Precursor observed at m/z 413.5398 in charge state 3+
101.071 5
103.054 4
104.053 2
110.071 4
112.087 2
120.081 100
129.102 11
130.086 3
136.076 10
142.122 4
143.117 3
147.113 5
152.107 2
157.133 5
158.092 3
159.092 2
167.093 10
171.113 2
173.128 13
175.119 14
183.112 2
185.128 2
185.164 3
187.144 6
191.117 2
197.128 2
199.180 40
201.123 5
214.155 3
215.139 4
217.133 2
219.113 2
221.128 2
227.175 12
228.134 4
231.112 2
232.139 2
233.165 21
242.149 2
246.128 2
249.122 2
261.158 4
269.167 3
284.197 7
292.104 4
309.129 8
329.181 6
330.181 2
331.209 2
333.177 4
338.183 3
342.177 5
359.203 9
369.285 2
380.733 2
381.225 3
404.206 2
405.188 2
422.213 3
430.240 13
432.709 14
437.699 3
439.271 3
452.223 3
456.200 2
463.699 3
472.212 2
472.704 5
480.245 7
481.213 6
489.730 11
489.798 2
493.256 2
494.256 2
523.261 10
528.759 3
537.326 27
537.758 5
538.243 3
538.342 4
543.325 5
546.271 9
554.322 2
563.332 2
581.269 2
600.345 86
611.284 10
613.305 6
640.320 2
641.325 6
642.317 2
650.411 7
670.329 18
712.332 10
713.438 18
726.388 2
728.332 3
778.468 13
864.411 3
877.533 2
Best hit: FLNH(+57.02)FANYR [0.90]
Formula: C58H79N17O14; Monoisotopic mass: 1237.5992 Da; Error: -1.3 ppm; From protein: NADH dehydrogenase [ubiquinone] 1 alpha subcomplex subunit 9, mitochondrial (Ndufa9, Q9DC69); Observed mass: 1237.598 Da; Order taken from the database: none
What each peak is: y(1) +R at 175.119; y(2) +Y at 338.183; y(3) +N at 452.223; y(4) +A at 523.261; y(5) +F at 670.329; y(6) +H(+57.02) at 864.411; y(6)^2 at 432.709; y(7)^2 +N at 489.730; y(8)^2 +L at 546.271; b(2) +FL at 261.158; y(1)-NH3 at 158.092; y(7)-NH3^2 at 481.213; y(8)-NH3^2 at 537.758; a(2) at 233.165; int. LNH(+57.02) at 422.213; int. NH(+57.02)F at 456.200; imm. H at 110.071; imm. R-NH3 at 112.087; imm. F at 120.081; imm. Y at 136.076

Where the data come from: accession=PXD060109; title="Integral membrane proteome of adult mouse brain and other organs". The sample material stems from Mus musculus. Sample details: genotype: wild type; material: bladder; extract: integral membrane fraction (carbonate-extracted); time: adult. The proteins underwent trypsin digestion.